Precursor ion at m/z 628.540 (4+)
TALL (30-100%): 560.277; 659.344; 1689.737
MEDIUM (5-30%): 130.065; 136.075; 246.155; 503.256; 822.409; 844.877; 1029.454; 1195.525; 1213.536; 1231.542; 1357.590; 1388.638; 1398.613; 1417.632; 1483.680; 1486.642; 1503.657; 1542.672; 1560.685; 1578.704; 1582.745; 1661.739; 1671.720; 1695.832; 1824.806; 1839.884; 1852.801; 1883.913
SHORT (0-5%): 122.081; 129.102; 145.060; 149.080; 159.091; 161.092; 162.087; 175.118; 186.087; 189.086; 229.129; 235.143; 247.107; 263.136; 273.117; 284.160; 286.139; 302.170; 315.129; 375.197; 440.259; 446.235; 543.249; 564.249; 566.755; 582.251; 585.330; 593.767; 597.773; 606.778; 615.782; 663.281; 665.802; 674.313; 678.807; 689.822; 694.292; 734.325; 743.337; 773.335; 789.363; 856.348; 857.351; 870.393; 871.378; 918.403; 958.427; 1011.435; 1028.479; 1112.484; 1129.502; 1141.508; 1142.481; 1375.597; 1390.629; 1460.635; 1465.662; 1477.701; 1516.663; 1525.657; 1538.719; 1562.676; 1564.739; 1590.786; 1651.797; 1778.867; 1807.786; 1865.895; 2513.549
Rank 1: N(+0.98)NYRNAHSATTWSGQYVGGAEAR
P(correct): 80%
Also possible: NN(+0.98)YRNAHSATTWSGQYVGGAEAR (10%); NNYRN(+0.98)AHSATTWSGQYVGGAEAR (10%)
Too few site-determining ions to place the modification firmly.
Taxon: Streptomyces avidinii
Observed mass: 2510.131 Da
Labelled peaks, assuming the first: 560.277 (y(6)), 1689.737 (b(15)), 659.344 (y(7)), 136.075 (imm. Y), 822.409 (y(8)), 1852.801 (b(16)), 503.256 (y(5)), 1213.536 (b(11)-H2O), 1486.642 (b(13)-H2O), 1661.739 (a(15)), 246.155 (y(2)), 1417.632 (b(12)), 1029.454 (b(9)), 1231.542 (b(11)), 1824.806 (a(16)), 1671.720 (b(15)-H2O), 1112.484 (b(10)-H2O), 871.378 (b(7)), 1465.662 (y(14)-NH3), 186.087 (internal NA), 175.118 (y(1)), 235.143 (internal YV-CO), 663.281 (b(5)), 273.117 (internal SGQ), 159.091 (imm. W), 543.249 (y(6)-NH3), 263.136 (internal YV), 145.060 (internal SG), 446.235 (y(4)), 1011.435 (b(9)-H2O), 734.325 (b(6)), 229.129 (y(2)-NH3), 315.129 (internal GGAE), 375.197 (y(3))

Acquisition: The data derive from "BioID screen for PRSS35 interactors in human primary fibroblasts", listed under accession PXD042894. Sample origin: Homo sapiens. Experimental condition: strain: primary fibroblasts; material: cells; genotype: doxycycline-inducible PRSS35-BirA-HA; treatment: vehicle (DMSO) + biotin; dose: 50 uM biotin; time: 16 h pre-treatment then 24 h with biotin; extract: streptavidin pull-down of biotinylated proteins. For digestion, trypsin was used. Run on Q Exactive HF.